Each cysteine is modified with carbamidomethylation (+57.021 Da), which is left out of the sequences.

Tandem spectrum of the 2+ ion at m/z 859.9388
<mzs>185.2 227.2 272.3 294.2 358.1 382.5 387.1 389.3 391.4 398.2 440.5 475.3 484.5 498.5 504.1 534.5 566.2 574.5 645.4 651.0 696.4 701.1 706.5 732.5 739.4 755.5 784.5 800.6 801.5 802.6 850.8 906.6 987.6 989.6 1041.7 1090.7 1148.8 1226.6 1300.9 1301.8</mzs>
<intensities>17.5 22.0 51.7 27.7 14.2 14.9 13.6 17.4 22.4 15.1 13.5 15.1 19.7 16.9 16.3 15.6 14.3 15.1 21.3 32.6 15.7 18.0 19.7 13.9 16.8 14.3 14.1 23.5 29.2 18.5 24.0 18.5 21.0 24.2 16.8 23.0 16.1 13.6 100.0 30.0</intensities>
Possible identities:
  SALFPLTQEQEQTAR (probable, 90%)
Formula: C74H119N21O26
Calculated monoisotopic mass: 1717.8635 Da
Bonds covered: 6 of 14
Protein's organism: Deinococcus radiodurans
Measured neutral mass: 1717.863 Da
Order not fixed by the main ion series: S1-L3, P5-L6, Q8-E9, Q10-E11, Q12-R15
Fragment assignments: 272.3 = b3, 391.4 = a4, 475.3 = y4, 498.5 = b5-H2O, 651.0 = y11 2+, 732.5 = y6, 987.6 = b9, 989.6 = y8, 1090.7 = y9, 1300.9 = y11, 1301.8 = y11 isotope

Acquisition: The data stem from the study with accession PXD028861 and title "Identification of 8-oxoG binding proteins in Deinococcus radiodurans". The biological source of the sample is Deinococcus radiodurans R1 = ATCC 13939 = DSM 20539. Protease for the digest: trypsin. Fragmentation method: HCD. Fragment masses are of low resolution, good to about 0.5 m/z.